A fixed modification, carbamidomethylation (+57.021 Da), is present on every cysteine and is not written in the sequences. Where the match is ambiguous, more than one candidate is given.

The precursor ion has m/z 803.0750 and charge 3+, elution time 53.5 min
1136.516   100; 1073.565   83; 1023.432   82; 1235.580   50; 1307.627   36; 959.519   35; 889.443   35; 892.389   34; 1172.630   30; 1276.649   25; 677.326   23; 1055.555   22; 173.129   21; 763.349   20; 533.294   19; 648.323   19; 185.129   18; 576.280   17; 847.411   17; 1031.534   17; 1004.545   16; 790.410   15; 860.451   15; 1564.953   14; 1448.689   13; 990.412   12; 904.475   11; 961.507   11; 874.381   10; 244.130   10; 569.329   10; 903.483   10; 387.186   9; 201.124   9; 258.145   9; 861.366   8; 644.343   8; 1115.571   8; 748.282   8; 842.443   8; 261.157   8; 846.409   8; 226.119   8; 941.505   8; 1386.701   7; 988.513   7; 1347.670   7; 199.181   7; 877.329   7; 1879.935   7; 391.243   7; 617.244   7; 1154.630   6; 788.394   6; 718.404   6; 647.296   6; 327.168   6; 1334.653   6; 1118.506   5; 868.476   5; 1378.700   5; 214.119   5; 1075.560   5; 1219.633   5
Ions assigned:
- b2, 185.13
- internal-VN, 214.12
- internal-DK, 244.13
- y2-H2O, 258.15
- y3-H2O, 387.19
- y4, 533.29
- internal-PFSVNV, 644.34
- y5, 648.32
- y6, 763.35
- b8-H2O, 842.44
- b8, 860.45
- y7-H2O, 874.38
- y7, 892.39
- b9-H2O, 941.51
- b9, 959.52
- y8, 1023.43
- b10-H2O, 1055.56
- b10, 1073.57
- y9-H2O, 1118.51
- y9, 1136.52
- b11-H2O, 1154.63
- b11, 1172.63
- y10, 1235.58
- y11, 1334.65
- y12, 1448.69
Match: ALTDKPFSVNVVLMEDDKEEK - 99%
Modifications: none; Chemical formula: C105H171N25O37S; Mass error: +1.8 ppm; Explained intensity: 58%; Order taken from the database: A1-L2, T3-S8, K18-K21
Likely co-fragmented peptide: SLQGSQTLLTWENK (2+, m/z 802.92): b2 201.12, y2 261.16, y4 576.28, y5 677.33, y6 790.41, y8 1004.55, y10 1219.63, y11 1276.65

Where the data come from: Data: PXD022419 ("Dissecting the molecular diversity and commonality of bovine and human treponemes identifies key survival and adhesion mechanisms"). Sample details: organism: Treponema phagedenis; material: cell pellet. The digestion used trypsin. Data were collected on Q Exactive.